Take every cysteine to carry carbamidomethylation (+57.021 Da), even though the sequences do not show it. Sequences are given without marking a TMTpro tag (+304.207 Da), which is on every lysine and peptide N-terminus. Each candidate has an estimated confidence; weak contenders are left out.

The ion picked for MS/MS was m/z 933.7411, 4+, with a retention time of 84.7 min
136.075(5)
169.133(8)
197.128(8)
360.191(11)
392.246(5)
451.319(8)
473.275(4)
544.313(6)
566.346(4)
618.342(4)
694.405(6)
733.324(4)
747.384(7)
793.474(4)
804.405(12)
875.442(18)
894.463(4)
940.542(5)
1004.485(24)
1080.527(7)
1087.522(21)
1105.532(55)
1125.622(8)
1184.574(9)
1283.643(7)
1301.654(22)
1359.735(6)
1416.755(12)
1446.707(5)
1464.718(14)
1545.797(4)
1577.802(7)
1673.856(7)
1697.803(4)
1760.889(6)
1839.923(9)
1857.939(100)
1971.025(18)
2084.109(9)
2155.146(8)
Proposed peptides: {"SPEEGAETPVYLALLPSGAEGPHGQFVQDK": "99%"}
Mods: only the fixed ones
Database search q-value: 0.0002
Fragment matches:
* 136.075 = imm Y
* 169.133 = int(PV-CO)
* 197.128 = int(PV)
* 360.191 = int(PVY)
* 392.246 = b1
* 451.319 = y1
* 473.275 = int(PVYL)
* 544.313 = int(PVYLA)
* 566.346 = y2
* 618.342 = b3
* 694.405 = y3
* 747.384 = b4
* 793.474 = y4
* 804.405 = b5
* 875.442 = b6
* 940.542 = y5
* 1004.485 = b7
* 1087.522 = b8-H2O
* 1105.532 = b8
* 1125.622 = y7
* 1184.574 = b9-H2O
* 1283.643 = b10-H2O
* 1301.654 = b10
* 1359.735 = y9
* 1416.755 = y10
* 1446.707 = b11-H2O
* 1464.718 = b11
* 1545.797 = y11
* 1577.802 = b12
* 1673.856 = y13
* 1760.889 = y14
* 1839.923 = y15-H2O
* 1857.939 = y15
* 1971.025 = y16
* 2084.109 = y17
* 2155.146 = y18

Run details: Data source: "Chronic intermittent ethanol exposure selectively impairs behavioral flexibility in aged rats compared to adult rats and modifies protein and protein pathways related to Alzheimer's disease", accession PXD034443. This sample is of Rattus norvegicus origin. The sample: material: hippocampus; time: aged (70 weeks old at start); tmt mix: ethanol gavage and water gavage rats; fraction: 22. Proteolysis was carried out with trypsin. Spectrometer: Q Exactive HF.